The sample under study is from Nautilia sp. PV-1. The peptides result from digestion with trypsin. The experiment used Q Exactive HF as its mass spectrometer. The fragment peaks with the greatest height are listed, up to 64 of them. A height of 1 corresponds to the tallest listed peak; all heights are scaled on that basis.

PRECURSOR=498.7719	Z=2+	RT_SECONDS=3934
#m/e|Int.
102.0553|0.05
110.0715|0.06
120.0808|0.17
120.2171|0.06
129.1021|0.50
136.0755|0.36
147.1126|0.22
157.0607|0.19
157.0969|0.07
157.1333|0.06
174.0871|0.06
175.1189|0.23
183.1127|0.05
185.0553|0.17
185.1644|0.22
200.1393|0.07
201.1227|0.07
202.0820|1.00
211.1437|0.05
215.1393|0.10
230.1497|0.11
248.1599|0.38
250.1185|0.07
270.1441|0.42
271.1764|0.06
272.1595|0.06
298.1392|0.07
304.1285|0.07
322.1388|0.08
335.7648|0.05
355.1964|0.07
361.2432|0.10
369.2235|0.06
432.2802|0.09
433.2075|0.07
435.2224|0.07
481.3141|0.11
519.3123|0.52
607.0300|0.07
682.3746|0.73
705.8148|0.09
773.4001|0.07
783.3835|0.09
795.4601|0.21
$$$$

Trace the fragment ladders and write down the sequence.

Precursor m/z 498.7719 at 2+ works out to 995.529 Da neutral mass.

y series, C-terminal residue first, counted from water plus a proton (19.018):
y1 147.1126: +128.0948 = K
y2 248.1599: +101.0473 = T
y3 361.2432: +113.0833 = L/I
y4 432.2802: +71.0370 = A
y5 519.3123: +87.0321 = S
y6 682.3746: +163.0623 = Y
y7 795.4601: +113.0855 = L/I
Delta mass, final y ion to intact peptide (MH+): 201.08 = a gap that may be N + S (this step gives no order)

Combined: [201.08 Da]LYSALTK. These steps give only the mass of each gap. Leu and Ile weigh the same, so both are written L.

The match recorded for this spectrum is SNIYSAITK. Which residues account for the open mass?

The gap of 201.08 is SN, calculated 201.075.
Total: 995.529 Da calculated, 995.529 Da from the precursor.

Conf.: 0.99
Interpreted peaks: 129.1021: y1-18; 136.0755: immonium Y; 147.1126: y1; 174.0871: a2; 185.0553: b2-17; 202.0820: b2; 215.1393: int IT; 230.1497: y2-18; 248.1599: y2; 272.1595: int SAI; 298.1392: b3-17; 304.1285: int YSA-18; 322.1388: int YSA; 361.2432: y3; 432.2802: y4; 435.2224: int IYSA; 519.3123: y5; 682.3746: y6; 795.4601: y7